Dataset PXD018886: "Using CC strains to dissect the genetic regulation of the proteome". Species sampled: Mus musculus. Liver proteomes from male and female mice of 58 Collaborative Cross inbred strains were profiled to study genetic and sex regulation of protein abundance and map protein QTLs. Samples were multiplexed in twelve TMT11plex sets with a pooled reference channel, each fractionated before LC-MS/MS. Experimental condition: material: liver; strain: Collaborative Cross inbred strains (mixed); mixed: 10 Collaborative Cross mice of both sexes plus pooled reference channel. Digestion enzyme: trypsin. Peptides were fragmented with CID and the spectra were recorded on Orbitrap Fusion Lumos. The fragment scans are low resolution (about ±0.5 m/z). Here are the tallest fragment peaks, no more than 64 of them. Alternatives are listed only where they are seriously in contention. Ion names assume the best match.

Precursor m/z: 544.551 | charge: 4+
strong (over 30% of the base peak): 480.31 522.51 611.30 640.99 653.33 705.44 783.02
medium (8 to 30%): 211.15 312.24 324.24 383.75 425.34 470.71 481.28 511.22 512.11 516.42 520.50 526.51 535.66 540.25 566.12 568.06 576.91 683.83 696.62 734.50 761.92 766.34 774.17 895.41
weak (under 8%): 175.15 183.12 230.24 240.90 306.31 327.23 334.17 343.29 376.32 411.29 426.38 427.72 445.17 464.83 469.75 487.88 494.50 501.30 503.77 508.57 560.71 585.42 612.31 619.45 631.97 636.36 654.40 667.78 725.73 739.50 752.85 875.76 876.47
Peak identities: 175.15 = y1 +R; 312.24 = y2 +H; 425.34 = y3 +L; 540.25 = y4 +D; 653.33 = y5 +L; 327.23 = y5^2+; 766.34 = y6 +L; 383.75 = y6^2+; 895.41 = y7 +E; 619.45 = y10^2+ +TLQ; 683.83 = y11^2+ +E; 734.50 = y12^2+ +T; 783.02 = y13^2+ +P; 522.51 = y13^3+; 566.12 = y14^3+ +M; 343.29 = b1 +[TMT6plex]-I; 480.31 = b2 +H; 611.30 = b3 +M; 469.75 = b6^2+ +PTE; 520.50 = b7^2+ +T; 576.91 = b8^2+ +L; 640.99 = b9^2+ +Q; 705.44 = b10^2+ +E; 761.92 = b11^2+ +L; 426.38 = y3 13C; 481.28 = b2 13C; 612.31 = b3 13C; 654.40 = y5 13C
Candidate sequences: {"[TMT6plex]-IHMPTETLQELLDLHR": 0.99}
Formula: C93[13C]4H160N25[15N]O28S; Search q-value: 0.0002; Observed mass: 2174.175 Da; Order not shown by the fragments: none